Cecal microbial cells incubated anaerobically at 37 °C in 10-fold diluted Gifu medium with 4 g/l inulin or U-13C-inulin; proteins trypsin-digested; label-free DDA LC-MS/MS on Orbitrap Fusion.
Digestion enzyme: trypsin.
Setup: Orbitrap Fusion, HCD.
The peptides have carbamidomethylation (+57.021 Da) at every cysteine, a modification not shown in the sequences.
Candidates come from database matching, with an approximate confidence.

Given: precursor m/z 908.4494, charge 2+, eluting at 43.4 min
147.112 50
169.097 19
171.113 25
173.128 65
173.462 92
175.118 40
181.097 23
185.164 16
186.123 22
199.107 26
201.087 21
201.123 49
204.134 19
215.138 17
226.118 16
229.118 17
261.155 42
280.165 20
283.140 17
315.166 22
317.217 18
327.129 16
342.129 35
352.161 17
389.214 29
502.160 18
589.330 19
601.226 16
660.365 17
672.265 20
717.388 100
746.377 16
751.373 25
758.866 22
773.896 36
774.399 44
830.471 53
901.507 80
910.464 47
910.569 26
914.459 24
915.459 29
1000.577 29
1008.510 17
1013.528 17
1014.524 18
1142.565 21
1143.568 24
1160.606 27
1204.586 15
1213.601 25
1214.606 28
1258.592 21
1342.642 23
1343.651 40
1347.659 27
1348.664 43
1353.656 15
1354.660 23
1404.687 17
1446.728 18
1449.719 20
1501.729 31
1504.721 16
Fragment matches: 717.39 y8, 901.51 y10, 173.13 a2, 830.47 y9, 147.11 y1, 201.12 b2, 261.16 y3, 342.13 internal PDE, 1501.73 y15, 1000.58 y11, 389.21 y4, 1160.61 y12, 751.37 y15 2+, 315.17 b3, 186.12 y2-H2O, 672.27 internal PDECVA, 589.33 y6, 204.13 y2, 502.16 internal PDEC, 1404.69 y14, 660.37 y7, 601.23 internal PDECV, 327.13 internal NPD
Hits:
1. SLNPDECVALGASIQGGK (50%)
2. SLNPDECVAIGASIQGGK (50%)
Leucine and isoleucine cannot be told apart here.